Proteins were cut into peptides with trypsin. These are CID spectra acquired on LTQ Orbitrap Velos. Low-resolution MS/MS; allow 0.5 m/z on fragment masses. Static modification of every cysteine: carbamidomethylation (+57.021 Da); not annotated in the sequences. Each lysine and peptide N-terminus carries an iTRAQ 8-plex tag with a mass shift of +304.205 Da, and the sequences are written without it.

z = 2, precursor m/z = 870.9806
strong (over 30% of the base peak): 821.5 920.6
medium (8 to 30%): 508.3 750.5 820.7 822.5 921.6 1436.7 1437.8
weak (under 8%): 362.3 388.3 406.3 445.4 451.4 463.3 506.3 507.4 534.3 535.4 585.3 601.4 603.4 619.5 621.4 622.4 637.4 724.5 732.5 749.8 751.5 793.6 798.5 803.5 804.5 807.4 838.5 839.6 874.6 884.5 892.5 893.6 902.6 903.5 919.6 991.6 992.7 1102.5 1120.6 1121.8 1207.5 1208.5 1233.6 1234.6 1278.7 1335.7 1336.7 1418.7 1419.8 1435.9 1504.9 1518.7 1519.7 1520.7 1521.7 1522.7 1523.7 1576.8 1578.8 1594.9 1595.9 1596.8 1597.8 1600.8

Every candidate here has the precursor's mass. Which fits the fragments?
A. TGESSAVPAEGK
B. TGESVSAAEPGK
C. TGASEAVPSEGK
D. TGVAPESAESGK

Chosen: C (TGASEAVPSEGK). In terms of matched b and y ions, the counts are 8 for A, 7 for B, 17 for C and 9 for D.

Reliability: confident, 99%
Fragment ions: y1 451.4, b2 463.3, a3 506.3, y2 508.3, b3 534.3, b3 iso1 535.4, b4-H2O 603.4, b4 621.4, b4 iso1 622.4, y3 637.4, b5-H2O 732.5, b5 750.5, b5 iso1 751.5, y5 821.5, y5 iso1 822.5, a7 892.5, y6 920.6, y6 iso1 921.6, y7 991.6, y7 iso1 992.7, b10 1233.6, b10 iso1 1234.6, y10 1278.7, y11 1335.7, y11 iso1 1336.7